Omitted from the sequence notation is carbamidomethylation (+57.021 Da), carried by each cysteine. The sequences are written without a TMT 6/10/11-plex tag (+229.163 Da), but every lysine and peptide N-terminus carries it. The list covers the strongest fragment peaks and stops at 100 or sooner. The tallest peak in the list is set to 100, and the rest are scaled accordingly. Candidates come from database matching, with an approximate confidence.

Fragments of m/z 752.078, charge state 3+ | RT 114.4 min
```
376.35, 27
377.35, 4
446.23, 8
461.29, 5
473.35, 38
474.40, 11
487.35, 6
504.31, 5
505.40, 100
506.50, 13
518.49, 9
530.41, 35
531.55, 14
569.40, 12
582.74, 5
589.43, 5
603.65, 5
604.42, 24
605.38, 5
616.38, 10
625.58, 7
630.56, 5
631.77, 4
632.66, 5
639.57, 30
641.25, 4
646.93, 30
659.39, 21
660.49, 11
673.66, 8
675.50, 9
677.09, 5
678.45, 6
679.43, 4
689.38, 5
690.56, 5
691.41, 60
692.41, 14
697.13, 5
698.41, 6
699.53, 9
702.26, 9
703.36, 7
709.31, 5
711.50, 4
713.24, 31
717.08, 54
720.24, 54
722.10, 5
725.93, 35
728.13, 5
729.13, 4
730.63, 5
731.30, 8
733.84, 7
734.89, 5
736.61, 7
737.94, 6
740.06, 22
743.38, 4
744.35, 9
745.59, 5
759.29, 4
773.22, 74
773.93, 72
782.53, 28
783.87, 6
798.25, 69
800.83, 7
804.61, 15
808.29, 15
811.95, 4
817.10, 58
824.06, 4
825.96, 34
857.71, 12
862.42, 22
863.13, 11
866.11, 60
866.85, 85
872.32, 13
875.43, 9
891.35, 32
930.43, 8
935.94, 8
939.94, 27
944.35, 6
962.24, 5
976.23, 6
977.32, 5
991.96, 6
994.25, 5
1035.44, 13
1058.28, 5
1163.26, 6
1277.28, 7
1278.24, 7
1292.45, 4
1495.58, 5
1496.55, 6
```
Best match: AMLAQQYQEGTLSVEK
Certainty: 99%
Share of listed intensity explained: 37% | Backbone bonds with an ion: 11 of 15 | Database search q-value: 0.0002 | Organism: Homo sapiens | Order not shown by the fragments: A1-A4, Q8-E9
Peak labels: 505.40 y2, 691.41 y4, 817.10 b13-H2O++, 717.08 b11-H2O++, 725.93 b11++, 825.96 b13++, 646.93 b9++, 782.53 b12++, 376.35 y1, 939.94 b15++, 604.42 y3, 804.61 y5, 692.41 y4 iso1, 506.50 y2 iso1, 872.32 b6, 1035.44 b7, 616.38 b4, 744.35 b5, 675.50 b10++, 875.43 b14++, 518.49 b7++, 487.35 y2-H2O, 605.38 y3 iso1, 377.35 y1 iso1

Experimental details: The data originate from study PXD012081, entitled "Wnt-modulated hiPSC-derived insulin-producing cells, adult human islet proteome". The analysed material came from Homo sapiens. Experimental condition: run type: fraction series; material: hiPSC-derived pancreatic endocrine cells and adult pancreatic islets (mixed in TMT pool); extract: basic pH reversed-phase peptide fraction. Enzyme used for proteolysis: trypsin. Data were collected with CID fragmentation on Orbitrap Fusion. Fragment m/z values are accurate only to about 0.5.